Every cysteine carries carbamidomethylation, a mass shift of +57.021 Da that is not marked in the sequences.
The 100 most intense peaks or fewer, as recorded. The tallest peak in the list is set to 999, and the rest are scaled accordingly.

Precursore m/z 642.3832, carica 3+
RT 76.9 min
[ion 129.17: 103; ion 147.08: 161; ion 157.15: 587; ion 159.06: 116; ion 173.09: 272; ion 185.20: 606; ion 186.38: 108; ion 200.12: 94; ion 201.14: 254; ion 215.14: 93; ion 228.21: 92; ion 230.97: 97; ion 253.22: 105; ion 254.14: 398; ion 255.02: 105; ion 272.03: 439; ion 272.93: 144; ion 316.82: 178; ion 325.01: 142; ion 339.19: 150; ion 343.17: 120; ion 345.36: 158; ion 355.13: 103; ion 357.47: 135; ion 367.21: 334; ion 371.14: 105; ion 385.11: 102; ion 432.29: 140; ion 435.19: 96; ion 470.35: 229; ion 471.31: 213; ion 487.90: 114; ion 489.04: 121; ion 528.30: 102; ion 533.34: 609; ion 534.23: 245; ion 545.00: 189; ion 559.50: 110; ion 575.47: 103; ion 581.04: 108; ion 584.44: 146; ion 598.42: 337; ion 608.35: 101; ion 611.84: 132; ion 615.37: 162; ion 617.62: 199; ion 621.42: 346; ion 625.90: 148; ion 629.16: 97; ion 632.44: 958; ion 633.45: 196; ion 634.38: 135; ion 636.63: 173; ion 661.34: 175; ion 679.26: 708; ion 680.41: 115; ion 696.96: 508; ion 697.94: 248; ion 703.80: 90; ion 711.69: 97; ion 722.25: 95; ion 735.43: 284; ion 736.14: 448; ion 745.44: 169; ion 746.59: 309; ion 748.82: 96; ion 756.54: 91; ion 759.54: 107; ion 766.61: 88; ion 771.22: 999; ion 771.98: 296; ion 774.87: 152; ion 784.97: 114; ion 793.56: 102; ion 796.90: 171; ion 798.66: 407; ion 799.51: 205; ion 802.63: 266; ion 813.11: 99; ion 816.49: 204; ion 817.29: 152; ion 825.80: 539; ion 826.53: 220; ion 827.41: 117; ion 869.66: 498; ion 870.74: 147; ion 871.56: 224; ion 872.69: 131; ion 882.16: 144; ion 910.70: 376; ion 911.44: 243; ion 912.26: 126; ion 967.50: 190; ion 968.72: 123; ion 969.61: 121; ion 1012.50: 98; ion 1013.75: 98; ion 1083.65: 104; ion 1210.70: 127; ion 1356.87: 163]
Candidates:
#1 LASIALDGTDVASIKPLLK (99%)
PTMs: none; Monoisotopic mass: 1924.1245 Da; Error: +1.7 ppm; Explained intensity: 32%; Cleavages seen: 12 of 18; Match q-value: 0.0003; Source protein: Large ribosomal subunit protein uL10 (rplJ, A9W8N6); Taxon: Methylorubrum extorquens; Residues whose order the peaks leave open: L1-A2, S3-I4, G8-T9, D10-V11, P16-L18
Assignments: y1 +K at 147.08, y4 +PLL at 470.35, y5 +K at 598.42, y6 +I at 711.69, y7 +S at 798.66, y8 +A at 869.66, y10 +DV at 1083.65, y12^2 +GT at 621.42, y13 +D at 1356.87, y13^2 at 679.26, y14^2 +L at 735.43, y15^2 +A at 771.22, b2 +LA at 185.20, y1-H2O at 129.17, b3-H2O at 254.14, b4-H2O at 367.21, a2 at 157.15, prec-H2O^3 at 636.63, y7 iso1 at 799.51, y8 iso1 at 870.74

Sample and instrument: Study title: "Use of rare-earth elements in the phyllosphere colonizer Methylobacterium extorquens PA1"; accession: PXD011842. The sample was sourced from Methylorubrum extorquens PA1. Sample conditions: strain: PA1; material: bacterial cells. Enzyme: trypsin. Acquisition: HCD on Orbitrap Fusion. Fragments were measured at unit resolution, so match them within 0.5 m/z.